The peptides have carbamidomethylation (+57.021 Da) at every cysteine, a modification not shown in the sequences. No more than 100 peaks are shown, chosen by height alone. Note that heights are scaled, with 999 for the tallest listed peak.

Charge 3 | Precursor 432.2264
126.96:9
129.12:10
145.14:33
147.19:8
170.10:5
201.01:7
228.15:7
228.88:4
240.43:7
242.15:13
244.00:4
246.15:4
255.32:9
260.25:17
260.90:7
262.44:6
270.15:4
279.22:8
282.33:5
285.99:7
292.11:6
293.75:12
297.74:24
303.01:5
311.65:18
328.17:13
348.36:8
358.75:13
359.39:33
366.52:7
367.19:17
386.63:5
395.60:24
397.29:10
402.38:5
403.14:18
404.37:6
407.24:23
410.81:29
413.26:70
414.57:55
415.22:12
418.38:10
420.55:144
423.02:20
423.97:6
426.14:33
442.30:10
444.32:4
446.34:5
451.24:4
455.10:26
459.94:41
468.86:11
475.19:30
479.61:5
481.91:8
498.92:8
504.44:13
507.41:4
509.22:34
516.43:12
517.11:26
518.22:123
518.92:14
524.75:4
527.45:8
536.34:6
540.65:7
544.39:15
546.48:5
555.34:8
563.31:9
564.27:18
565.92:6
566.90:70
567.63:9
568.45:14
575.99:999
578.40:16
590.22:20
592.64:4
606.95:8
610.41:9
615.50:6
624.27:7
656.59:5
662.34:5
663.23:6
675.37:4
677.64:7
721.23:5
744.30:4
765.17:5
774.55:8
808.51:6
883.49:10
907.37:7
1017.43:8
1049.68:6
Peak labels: 145.14 b2+, 359.39 y3+, 410.81 y7++, 459.94 b9-H2O++, 518.22 b10++ or y9++, 575.99 y10++
What it could be:
* GSDSKFENAVLK | confident
Mods: none
Molecular formula: C56H91N15O20
Theoretical neutral mass: 1293.6565 Da
Mass error: +0.7 ppm
Explained intensity: 50%
Bonds covered: 3 of 11
Source protein: Leucine aminopeptidase 2, chloroplastic (Os02g0794700, Q6K669)
Protein positions: 123-134
Species: Oryza sativa
Residues whose order the peaks leave open: G1-S2, D3-K5, F6-A9, V10-K12

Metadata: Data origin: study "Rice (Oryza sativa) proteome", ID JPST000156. The origin of the sample is Oryza sativa. Tryptic digests of cultured rice cell proteins, optionally fractionated by SCX or IEF; nanoLC-MS/MS on an LTQ Orbitrap hybrid ion trap-orbitrap. Sample conditions: material: undifferentiated cultured cells; extract: tryptic digest; fraction: IEF fraction 4. Proteins were proteolysed with trypsin. Mass spectrometer used: LTQ Orbitrap. Fragments were measured at unit resolution, so match them within 0.5 m/z.